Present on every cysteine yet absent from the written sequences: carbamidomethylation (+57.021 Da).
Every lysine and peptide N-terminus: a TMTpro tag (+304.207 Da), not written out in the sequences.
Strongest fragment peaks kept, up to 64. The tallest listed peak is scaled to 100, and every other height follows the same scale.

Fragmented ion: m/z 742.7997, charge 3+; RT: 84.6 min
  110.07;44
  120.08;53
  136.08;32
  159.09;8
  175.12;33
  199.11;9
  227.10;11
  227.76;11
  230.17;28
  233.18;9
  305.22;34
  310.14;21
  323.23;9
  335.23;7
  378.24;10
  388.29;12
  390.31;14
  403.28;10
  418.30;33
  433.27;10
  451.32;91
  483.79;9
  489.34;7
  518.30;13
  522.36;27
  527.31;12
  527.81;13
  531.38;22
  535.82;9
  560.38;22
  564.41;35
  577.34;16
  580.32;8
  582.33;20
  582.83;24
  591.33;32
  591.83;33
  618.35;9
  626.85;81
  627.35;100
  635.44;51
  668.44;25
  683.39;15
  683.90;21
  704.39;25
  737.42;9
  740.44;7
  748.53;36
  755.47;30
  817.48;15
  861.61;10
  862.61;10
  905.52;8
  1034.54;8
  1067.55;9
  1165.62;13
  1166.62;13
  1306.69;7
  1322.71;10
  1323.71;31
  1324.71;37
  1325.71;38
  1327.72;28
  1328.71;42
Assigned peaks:
- y_1 +K, 451.32
- y_2 +L, 564.41
- y_3 +A, 635.44
- y_4 +L, 748.53
- y_5 +I, 861.61
- b_1 +I, 418.30
- b_2 +L, 531.38
- b_3 +H, 668.44
- b_4 +S, 755.47
- b_4++, 378.24
- b_6++ +PN, 483.79
- b_7++ +S, 527.31
- b_8++ +Q, 591.33
- b_9++ +A, 626.85
- b_10++ +L, 683.39
- b_7-H2O++, 518.30
- b_8-H2O++, 582.33
- b_9-NH3++, 618.35
- a_1, 390.31
- imm H, 110.07
- tag ion, 305.22
- b_7++ iso1, 527.81
- b_8-H2O++ iso1, 582.83
- b_8++ iso1, 591.83
- b_9++ iso1, 627.35
- b_10++ iso1, 683.90
- y_5 iso1, 862.61
Putative IDs:
#1 ILHSPNSQALILALK (prob. 0.99)
Mods: only the fixed ones; Precursor mass error: +0.7 ppm; Backbone bonds with an ion: 13 of 14; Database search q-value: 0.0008; Precursor neutral mass: 2225.377 Da

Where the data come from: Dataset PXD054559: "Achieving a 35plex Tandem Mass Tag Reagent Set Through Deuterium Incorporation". Taxonomy: Homo sapiens. The digestion used trypsin. Which fragmentation method? HCD.